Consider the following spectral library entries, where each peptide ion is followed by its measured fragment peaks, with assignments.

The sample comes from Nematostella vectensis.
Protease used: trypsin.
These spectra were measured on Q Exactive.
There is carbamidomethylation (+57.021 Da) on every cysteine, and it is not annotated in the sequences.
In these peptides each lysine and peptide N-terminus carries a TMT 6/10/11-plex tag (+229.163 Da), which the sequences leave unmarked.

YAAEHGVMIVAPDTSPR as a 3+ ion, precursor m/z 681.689
102.055   1 [imm. E]
104.053   3 [imm. M]
110.071   45 [imm. H]
112.087   1 [imm. R-NH3]
115.086   1
175.118   4 [y1]
195.087   4 [HG internal]
212.138   2
213.086   2 [PD internal]
217.136   2 [MI-CO internal]
230.169   4 [intact tag]
245.131   2 [MI internal]
249.097   1
255.144   9 [y2-NH3]
272.170   4 [y2]
288.136   2 [GVM internal]
294.154   1 [HGV internal]
314.133   1 [PDT internal]
342.175   1 [y3-NH3]
344.198   1 [VMI internal]
359.201   2 [y3]
376.274   1
383.154   1
393.231   2 [b1]
400.705   2
401.164   1 [PDTS internal]
429.216   4
460.249   25 [y4]
478.750   2
535.305   6 [b3]
575.275   2 [y5]
655.302   2 [y6-NH3]
663.344   1
664.347   27 [b4]
672.328   2 [y6]
726.337   1 [y7-NH3]
743.364   12 [y7]
755.399   2
773.410   5 [a5]
783.395   2 [b5-H2O]
801.405   41 [b5]
830.432   5 [a6]
840.416   3 [b6-H2O]
842.432   17 [y8]
858.427   100 [b6]
911.489   2
927.529   3
929.500   25 [a7]
939.486   1 [b7-H2O]
955.516   9 [y9]
957.494   49 [b7]
1060.540   4 [a8]
1086.556   11 [y10]
1088.534   19 [b8]
1173.622   2 [a9]
1185.624   2 [y11]
1201.618   3 [b9]
1242.644   3 [y12]
1271.697   3
1343.648   12
1361.777   4
Chance of being right: 99%

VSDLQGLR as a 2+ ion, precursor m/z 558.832
100.102   2
101.071   15 [imm. Q]
110.071   5
112.087   14 [imm. R-NH3]
113.071   3
115.086   10
116.070   13
125.107   3
132.069   2
133.096   2
136.075   3
143.117   16 [GL-CO internal]
156.112   7
158.092   36 [y1-NH3]
171.112   10 [GL internal]
175.118   100 [y1]
176.159   12
186.087   5 [QG internal]
188.159   10
215.113   2
230.169   76 [intact tag]
242.149   5 [LQ internal]
271.175   10 [y2-NH3]
288.202   4 [y2]
301.242   25 [a1]
316.149   3 [SDL internal]
328.196   13 [y3-NH3]
329.237   25 [b1]
345.223   7 [y3]
415.734   5
416.269   9 [b2]
433.295   2
438.244   2
456.253   4 [y4-NH3]
459.311   5
473.281   5 [y4]
513.284   3 [b3-H2O]
531.295   85 [b3]
538.321   5
569.334   2 [y5-NH3]
586.364   67 [y5]
597.333   6
616.384   2 [a4]
622.298   2
644.378   24 [b4]
661.406   5
701.390   3 [y6]
744.441   4 [a5]
772.437   13 [b5]
788.422   15 [y7]
812.435   5 [b6-NH3]
829.458   22 [b6]
887.489   5
888.492   15
898.523   3
914.547   3
915.549   7
941.505   7
942.503   20
943.527   7
958.528   11
959.528   68
988.526   3
1099.646   14
Chance of being right: 99%